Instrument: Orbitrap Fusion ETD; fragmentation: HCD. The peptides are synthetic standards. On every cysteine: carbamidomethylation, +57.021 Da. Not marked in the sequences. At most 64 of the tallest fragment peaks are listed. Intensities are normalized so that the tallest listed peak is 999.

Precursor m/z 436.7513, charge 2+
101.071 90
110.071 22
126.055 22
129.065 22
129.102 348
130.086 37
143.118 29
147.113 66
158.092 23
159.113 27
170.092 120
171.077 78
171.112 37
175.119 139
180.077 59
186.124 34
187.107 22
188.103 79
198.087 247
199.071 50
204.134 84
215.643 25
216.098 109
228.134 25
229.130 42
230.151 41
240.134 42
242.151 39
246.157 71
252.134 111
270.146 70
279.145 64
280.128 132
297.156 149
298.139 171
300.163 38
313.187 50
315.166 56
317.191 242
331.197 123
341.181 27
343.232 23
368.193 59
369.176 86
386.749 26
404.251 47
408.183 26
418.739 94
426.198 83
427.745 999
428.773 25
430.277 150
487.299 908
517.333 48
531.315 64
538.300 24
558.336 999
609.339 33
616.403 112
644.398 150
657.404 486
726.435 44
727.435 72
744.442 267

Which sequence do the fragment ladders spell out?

Neutral mass 871.488 Da (precursor m/z 436.7513, 2+).

y ions, from the C-terminus, starting at water plus a proton (19.018):
y1 175.119: +156.101 = R
y2 246.157: +71.038 = A
y3 317.191: +71.034 = A
y4 430.277: +113.086 = L/I
y5 487.299: +57.022 = G
y6 558.336: +71.037 = A
y7 657.404: +99.068 = V
y8 744.442: +87.038 = S
Subtract the last y ion from the whole peptide (MH+): 128.05 = Q

b ions in order from the N-terminus, measured from a proton (1.007):
b2 216.098: +215.091 = a gap that may be N + T, or Q + S (this step gives no order)
b3 315.166: +99.068 = V

The peptide matched here is QSVAGLAAR; its mass is calculated as 871.488 Da. The ladders do not distinguish L from I.

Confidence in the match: 99%
Fragment assignments: {"y6": 558.336, "precursor-H2O++": 427.745, "y5": 487.299, "y7": 657.404, "y8": 744.442, "b2-H2O": 198.087, "y3": 317.191, "b3-NH3": 298.139, "y4": 430.277, "b3-H2O": 297.156, "y1": 175.119, "b2": 216.098, "a1": 101.071, "b4-NH3": 369.176, "b5-NH3": 426.198, "a2": 188.103, "y2": 246.157, "b4-H2O": 368.193, "b3": 315.166, "b2-NH3": 199.071, "internal AGLA": 313.187, "y2-NH3": 229.130, "internal AGL": 242.151, "y3-NH3": 300.163, "internal VA": 171.112, "b7-H2O": 609.339, "internal VA-CO": 143.118, "internal SV-CO": 159.113, "internal VAG": 228.134, "y4++": 215.643, "b6-H2O": 538.300, "y1-NH3": 158.092, "internal AG": 129.065, "internal SV": 187.107}